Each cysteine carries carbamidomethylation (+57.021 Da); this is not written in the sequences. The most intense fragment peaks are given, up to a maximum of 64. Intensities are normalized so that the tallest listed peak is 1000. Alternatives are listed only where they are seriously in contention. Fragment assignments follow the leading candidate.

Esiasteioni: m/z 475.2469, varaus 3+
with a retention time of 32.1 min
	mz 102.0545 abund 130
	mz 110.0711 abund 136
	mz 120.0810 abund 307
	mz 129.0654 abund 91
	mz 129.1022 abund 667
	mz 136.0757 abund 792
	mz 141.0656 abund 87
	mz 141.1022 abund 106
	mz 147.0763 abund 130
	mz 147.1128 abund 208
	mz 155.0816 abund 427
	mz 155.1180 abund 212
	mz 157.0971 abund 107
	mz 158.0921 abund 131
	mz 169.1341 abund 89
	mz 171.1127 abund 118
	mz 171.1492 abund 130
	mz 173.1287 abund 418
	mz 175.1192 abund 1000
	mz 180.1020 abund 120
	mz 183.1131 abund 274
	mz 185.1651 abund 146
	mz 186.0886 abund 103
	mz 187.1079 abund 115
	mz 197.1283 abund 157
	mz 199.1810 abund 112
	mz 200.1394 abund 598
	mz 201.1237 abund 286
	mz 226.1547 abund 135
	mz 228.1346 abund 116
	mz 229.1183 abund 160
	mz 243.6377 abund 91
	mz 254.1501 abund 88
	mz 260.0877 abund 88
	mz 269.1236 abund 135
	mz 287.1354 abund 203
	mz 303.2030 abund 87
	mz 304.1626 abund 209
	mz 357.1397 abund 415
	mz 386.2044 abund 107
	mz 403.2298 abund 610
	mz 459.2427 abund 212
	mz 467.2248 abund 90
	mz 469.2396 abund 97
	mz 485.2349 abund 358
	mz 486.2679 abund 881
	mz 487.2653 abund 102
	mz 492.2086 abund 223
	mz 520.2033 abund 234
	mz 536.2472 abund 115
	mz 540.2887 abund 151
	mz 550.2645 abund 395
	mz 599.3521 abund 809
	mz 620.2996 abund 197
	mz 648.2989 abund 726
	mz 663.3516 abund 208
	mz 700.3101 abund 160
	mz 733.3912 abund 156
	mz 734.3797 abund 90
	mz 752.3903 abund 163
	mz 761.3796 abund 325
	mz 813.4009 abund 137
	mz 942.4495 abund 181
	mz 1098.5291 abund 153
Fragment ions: 175.1192 [y1]; 304.1626 [y2]; 403.2298 [y3]; 550.2645 [y4]; 663.3516 [y5]; 226.1547 [b2]; 485.2349 [b5]; 648.2989 [b6]; 761.3796 [b7]; 158.0921 [y1-NH3]; 287.1354 [y2-NH3]; 386.2044 [y3-NH3]; 486.2679 [y4-CH4SO]; 599.3521 [y5-CH4SO]; 467.2248 [b5-H2O]; 620.2996 [a6]; 733.3912 [a7]; 469.2396 [parent-H2O^3+]; 260.0877 [int. GSD]; 357.1397 [int. PGSD]; 520.2033 [int. PGSDY]; 102.0545 [imm(E)]; 136.0757 [imm(Y)]
Best match: KPGSDYILM(ox)VER
Probability correct: 0.99
PTMs: oxidation on M9 | Calculated mass: 1422.7177 Da | Explained intensity: 53% | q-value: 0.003 | Observed mass: 1422.719 Da | Residues the ladder does not order: K1-P2, G3-D5

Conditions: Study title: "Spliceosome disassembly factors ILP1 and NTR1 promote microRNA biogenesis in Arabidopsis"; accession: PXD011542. The sample material stems from Arabidopsis thaliana. The protease used was trypsin. For these measurements the instrument was LTQ Orbitrap Elite and fragmentation was done by HCD.